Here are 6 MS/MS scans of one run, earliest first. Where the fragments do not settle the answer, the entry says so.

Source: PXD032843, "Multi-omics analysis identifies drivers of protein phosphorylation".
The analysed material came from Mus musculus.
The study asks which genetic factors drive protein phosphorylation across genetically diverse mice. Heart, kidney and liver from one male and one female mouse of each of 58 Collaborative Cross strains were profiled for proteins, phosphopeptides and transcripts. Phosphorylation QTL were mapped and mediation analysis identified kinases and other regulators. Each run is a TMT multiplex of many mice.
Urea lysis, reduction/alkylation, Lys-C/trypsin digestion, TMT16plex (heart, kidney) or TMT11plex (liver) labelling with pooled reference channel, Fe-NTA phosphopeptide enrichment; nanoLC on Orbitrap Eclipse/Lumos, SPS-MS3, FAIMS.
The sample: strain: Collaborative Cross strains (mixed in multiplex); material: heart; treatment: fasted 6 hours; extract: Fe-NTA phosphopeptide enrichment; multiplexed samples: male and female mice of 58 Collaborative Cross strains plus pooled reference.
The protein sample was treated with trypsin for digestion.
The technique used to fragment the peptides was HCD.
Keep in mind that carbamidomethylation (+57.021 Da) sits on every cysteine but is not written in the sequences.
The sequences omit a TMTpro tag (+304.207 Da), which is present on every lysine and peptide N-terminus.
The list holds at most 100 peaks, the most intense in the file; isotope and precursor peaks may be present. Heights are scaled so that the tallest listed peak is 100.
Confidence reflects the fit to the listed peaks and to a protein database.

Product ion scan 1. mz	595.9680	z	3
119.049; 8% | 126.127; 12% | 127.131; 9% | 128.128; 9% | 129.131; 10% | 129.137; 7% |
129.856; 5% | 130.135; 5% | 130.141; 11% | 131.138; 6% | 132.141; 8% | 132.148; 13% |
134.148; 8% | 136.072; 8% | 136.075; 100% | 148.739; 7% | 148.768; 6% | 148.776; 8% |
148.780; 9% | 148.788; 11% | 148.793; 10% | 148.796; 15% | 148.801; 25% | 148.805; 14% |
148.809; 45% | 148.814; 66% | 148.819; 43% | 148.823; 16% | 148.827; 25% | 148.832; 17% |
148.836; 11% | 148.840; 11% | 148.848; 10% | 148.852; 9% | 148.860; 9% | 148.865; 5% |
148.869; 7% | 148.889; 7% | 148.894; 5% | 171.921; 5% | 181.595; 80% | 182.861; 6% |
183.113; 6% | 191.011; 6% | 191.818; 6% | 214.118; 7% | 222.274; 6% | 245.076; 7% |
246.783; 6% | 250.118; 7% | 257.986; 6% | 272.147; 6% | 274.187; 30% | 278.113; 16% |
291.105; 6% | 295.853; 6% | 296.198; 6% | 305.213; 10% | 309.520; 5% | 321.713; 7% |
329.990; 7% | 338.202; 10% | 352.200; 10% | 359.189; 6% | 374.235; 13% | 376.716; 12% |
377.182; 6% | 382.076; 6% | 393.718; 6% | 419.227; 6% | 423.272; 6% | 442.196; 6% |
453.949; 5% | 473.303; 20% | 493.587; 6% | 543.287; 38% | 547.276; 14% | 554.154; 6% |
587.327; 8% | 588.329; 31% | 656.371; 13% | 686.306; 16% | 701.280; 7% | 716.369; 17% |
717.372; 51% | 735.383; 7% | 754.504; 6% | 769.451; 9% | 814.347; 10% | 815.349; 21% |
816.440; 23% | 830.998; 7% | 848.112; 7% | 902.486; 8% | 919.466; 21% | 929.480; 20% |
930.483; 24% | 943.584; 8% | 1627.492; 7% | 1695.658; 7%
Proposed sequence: TVS[Phospho]ETDIIPGDVR (confidence 0.75); or T[Phospho]VSETDIIPGDVR (confidence 0.10); or TVSET[Phospho]DIIPGDVR (confidence 0.05)
Same sequence; the site is what is uncertain.
Identified fragments for the first candidate: 274.187 [y2], 543.287 [y5], 272.147 [y5²⁺], 656.371 [y6], 769.451 [y7], 376.716 [y7-NH3²⁺], 919.466 [b6-H3PO4], 305.213 [intact tag], 126.127 [reporter], 127.131 [reporter], 128.128 [reporter], 129.131 [reporter], 129.137 [reporter], 130.135 [reporter], 130.141 [reporter], 131.138 [reporter], 132.141 [reporter], 132.148 [reporter], 134.148 [reporter]

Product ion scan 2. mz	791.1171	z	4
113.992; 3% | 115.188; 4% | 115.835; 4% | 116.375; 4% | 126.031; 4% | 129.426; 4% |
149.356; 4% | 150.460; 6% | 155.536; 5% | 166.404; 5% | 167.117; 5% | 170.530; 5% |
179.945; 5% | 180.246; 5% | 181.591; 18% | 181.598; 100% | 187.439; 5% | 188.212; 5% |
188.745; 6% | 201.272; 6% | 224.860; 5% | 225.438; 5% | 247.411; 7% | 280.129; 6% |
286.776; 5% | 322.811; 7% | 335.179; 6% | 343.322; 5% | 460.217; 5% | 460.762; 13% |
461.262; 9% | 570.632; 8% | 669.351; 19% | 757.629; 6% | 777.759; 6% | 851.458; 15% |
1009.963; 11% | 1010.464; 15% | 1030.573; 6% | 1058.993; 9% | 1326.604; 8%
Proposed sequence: SYNVT[Phospho]PPPIEESHPYFHEIYSDR (confidence 0.55)
Identified fragments: 460.217 [y7²⁺], 1326.604 [y10], 1009.963 [y16²⁺], 669.351 [b3], 851.458 [b5-H3PO4], 1010.464 [y16²⁺ 13C]

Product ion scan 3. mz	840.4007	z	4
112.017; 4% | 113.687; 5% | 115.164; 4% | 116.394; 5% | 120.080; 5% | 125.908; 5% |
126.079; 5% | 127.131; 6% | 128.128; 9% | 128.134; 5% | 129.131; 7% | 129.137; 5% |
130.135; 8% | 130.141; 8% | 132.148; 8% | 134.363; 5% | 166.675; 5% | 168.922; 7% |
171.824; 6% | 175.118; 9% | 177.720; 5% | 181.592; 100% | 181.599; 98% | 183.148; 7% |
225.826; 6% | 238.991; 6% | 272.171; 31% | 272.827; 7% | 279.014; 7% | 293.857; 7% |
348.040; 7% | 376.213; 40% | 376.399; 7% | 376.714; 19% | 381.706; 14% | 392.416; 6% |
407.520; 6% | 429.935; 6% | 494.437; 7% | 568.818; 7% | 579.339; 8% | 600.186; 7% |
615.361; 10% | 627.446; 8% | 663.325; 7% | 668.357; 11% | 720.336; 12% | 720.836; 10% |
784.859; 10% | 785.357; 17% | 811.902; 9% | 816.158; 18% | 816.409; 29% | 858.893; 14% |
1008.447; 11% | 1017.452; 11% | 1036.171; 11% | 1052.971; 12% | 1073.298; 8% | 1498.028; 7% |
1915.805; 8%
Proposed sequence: GREDVSNFDDEFTSEAPILT[Phospho]PPREPR (confidence 0.85)
Identified fragments: 175.118 [y1], 272.171 [y2], 376.213 [y6²⁺], 381.706 [b4²⁺], 720.336 [b10²⁺], 784.859 [b11²⁺], 579.339 [y10-H3PO4²⁺], 1008.447 [b15-NH3²⁺], 120.080 [imm. F], 127.131 [reporter], 128.128 [reporter], 128.134 [reporter], 129.131 [reporter], 129.137 [reporter], 130.135 [reporter], 130.141 [reporter], 132.148 [reporter], 376.714 [y6²⁺ 13C], 720.836 [b10²⁺ 13C], 785.357 [b11²⁺ 13C]

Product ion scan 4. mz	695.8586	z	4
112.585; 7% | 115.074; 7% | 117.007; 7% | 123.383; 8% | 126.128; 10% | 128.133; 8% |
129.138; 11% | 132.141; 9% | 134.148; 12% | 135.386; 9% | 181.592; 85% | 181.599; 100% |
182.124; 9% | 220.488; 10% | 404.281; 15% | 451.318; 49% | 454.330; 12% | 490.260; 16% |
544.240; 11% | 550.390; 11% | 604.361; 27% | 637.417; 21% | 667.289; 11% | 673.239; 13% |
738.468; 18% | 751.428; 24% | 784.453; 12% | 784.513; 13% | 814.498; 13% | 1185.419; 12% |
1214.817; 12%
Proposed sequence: VAEFNNVT[Phospho]PLSEEEVTSVK (confidence 0.65); or VAEFNNVTPLS[Phospho]EEEVTSVK (confidence 0.20)
Same sequence; the site is what is uncertain.
Identified fragments for the first candidate: 451.318 [y1], 550.390 [y2], 637.417 [y3], 738.468 [y4], 404.281 [b1], 604.361 [b3], 751.428 [b4], 126.128 [reporter], 128.133 [reporter], 129.138 [reporter], 132.141 [reporter], 134.148 [reporter]

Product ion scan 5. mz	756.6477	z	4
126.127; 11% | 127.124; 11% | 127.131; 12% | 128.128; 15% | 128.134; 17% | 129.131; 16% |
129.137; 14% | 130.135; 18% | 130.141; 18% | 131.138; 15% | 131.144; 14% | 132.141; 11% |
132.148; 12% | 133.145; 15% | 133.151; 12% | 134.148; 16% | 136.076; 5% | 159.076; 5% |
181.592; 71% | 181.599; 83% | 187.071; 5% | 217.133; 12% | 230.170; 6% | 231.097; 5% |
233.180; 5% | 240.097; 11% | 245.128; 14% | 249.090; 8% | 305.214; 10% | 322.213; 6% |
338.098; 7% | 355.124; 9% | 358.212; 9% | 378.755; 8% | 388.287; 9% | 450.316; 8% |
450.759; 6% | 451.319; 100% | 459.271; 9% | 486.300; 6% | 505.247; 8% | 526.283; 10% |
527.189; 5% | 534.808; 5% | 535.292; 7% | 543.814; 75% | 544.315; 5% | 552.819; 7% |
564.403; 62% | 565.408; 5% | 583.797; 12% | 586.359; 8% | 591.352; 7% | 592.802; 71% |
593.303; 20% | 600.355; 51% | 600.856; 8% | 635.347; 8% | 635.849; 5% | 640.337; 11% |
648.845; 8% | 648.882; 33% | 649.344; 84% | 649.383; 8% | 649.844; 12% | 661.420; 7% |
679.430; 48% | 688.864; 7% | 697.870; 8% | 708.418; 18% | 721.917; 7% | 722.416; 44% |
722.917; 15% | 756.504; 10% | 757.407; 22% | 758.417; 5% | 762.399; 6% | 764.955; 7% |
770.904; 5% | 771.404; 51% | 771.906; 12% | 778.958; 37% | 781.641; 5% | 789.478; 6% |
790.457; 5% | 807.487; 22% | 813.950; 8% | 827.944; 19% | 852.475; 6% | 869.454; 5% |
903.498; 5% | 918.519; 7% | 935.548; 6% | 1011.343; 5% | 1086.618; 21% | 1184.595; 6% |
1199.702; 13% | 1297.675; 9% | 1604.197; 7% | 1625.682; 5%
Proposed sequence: RLS[Phospho]LSQDLPFLM[Oxidation]TGEQQDLK (confidence 0.98)
Identified fragments: 451.319 [y1], 564.403 [y2], 679.430 [y3], 807.487 [y4], 935.548 [y5], 535.292 [b6²⁺], 1184.595 [b7], 592.802 [b7²⁺], 1297.675 [b8], 649.344 [b8²⁺], 697.870 [b9²⁺], 771.404 [b10²⁺], 827.944 [b11²⁺], 661.420 [y3-H2O], 789.478 [y4-H2O], 790.457 [y4-NH3], 918.519 [y5-NH3], 459.271 [y5-H2O²⁺], 322.213 [b3-H3PO4²⁺], 378.755 [b4-H3PO4²⁺], 486.300 [b6-H3PO4²⁺], 526.283 [b6-H2O²⁺], 1086.618 [b7-H3PO4], 543.814 [b7-H3PO4²⁺], 583.797 [b7-H2O²⁺], 1199.702 [b8-H3PO4], 600.355 [b8-H3PO4²⁺], 640.337 [b8-H2O²⁺], 648.882 [b9-H3PO4²⁺], 688.864 [b9-H2O²⁺], 722.416 [b10-H3PO4²⁺], 762.399 [b10-H2O²⁺], 778.958 [b11-H3PO4²⁺], 852.475 [b12-H3PO4²⁺], 159.076 [TG internal], 187.071 [GE internal], 217.133 [PF-CO internal], 245.128 [PF internal], 249.090 [M[Oxidation]T internal], 358.212 [LPF internal], 505.247 [PFLM[Oxidation] internal], 305.214 [intact tag], 126.127 [reporter], 127.124 [reporter], 127.131 [reporter], 128.128 [reporter], 128.134 [reporter], 129.131 [reporter], 129.137 [reporter], 130.135 [reporter], 130.141 [reporter], 131.138 [reporter], 131.144 [reporter], 132.141 [reporter], 132.148 [reporter], 133.145 [reporter], 133.151 [reporter], 134.148 [reporter], 544.315 [b7-H3PO4²⁺ 13C], 565.408 [y2 13C], 593.303 [b7²⁺ 13C], 600.856 [b8-H3PO4²⁺ 13C], 649.383 [b9-H3PO4²⁺ 13C], 649.844 [b8²⁺ 13C], 722.917 [b10-H3PO4²⁺ 13C], 771.906 [b10²⁺ 13C]

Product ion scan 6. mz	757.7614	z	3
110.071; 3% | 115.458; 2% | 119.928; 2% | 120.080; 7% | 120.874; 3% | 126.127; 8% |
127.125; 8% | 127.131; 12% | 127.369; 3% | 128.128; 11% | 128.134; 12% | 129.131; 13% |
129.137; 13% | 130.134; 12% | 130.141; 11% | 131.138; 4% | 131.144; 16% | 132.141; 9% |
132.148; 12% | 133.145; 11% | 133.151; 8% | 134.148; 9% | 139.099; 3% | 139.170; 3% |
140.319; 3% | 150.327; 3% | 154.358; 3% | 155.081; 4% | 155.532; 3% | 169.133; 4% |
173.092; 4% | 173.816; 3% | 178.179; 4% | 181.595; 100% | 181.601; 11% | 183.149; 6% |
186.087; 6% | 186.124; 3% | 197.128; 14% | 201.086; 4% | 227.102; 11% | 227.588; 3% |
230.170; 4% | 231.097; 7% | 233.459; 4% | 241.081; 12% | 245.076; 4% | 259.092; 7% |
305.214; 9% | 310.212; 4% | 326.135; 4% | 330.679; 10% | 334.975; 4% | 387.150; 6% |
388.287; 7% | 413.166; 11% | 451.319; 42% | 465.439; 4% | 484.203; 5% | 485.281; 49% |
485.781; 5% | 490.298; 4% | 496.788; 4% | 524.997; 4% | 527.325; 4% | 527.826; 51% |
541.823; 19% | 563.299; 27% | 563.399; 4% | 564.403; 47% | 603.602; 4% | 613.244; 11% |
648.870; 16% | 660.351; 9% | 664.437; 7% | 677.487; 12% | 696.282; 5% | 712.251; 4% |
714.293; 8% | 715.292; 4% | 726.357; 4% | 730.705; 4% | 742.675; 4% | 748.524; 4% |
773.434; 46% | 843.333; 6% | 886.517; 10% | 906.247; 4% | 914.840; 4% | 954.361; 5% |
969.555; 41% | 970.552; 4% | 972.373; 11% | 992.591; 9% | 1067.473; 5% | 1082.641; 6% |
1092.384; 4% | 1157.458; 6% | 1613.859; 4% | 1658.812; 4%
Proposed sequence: EEPILT[Phospho]LVDEAIIK (confidence 0.99)
Identified fragments: 451.319 [y1], 564.403 [y2], 677.487 [y3], 748.524 [y4], 992.591 [y6], 563.299 [b2], 660.351 [b3], 773.434 [b4], 886.517 [b5], 969.555 [b6-H3PO4], 1082.641 [b7-H3PO4], 305.214 [intact tag], 126.127 [reporter], 127.125 [reporter], 127.131 [reporter], 128.128 [reporter], 128.134 [reporter], 129.131 [reporter], 129.137 [reporter], 130.134 [reporter], 130.141 [reporter], 131.138 [reporter], 131.144 [reporter], 132.141 [reporter], 132.148 [reporter], 133.145 [reporter], 133.151 [reporter], 134.148 [reporter], 970.552 [b6-H3PO4 13C]